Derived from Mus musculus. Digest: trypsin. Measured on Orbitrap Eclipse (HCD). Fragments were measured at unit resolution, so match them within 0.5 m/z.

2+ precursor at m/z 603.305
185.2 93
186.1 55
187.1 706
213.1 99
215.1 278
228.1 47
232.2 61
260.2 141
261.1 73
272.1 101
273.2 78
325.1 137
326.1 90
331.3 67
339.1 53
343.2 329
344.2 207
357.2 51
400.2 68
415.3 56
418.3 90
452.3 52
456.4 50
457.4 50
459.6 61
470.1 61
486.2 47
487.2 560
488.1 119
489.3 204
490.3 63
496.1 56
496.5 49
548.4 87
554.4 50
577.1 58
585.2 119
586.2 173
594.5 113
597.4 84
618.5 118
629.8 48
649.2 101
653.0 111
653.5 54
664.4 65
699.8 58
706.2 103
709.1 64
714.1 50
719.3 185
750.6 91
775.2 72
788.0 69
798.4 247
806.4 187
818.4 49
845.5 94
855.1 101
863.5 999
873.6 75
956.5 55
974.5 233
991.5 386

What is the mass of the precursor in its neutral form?
From (m/z − 1.00728) × 2 we get 1204.595 Da.

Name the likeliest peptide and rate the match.
- DVQGSTEASAIK	99%

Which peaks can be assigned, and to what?
260.2  y2
331.3  y3
418.3  y4
489.3  y5
618.5  y6
719.3  y7
806.4  y8
863.5  y9
991.5  y10
215.1  b2
343.2  b3
400.2  b4
487.2  b5
845.5  y9-H2O
974.5  y10-NH3
325.1  b3-H2O
187.1  a2
594.5  precursor-H2O(2+)
488.1  b5+i
490.3  y5+i

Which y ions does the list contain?
y2, y3, y4, y5, y6, y7, y8, y9 and y10.

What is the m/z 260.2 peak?
The peak at m/z 260.2 is assigned to y2, which represents the last 2 residues (IK), charge 1+.

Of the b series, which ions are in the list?
b2, b3, b4 and b5.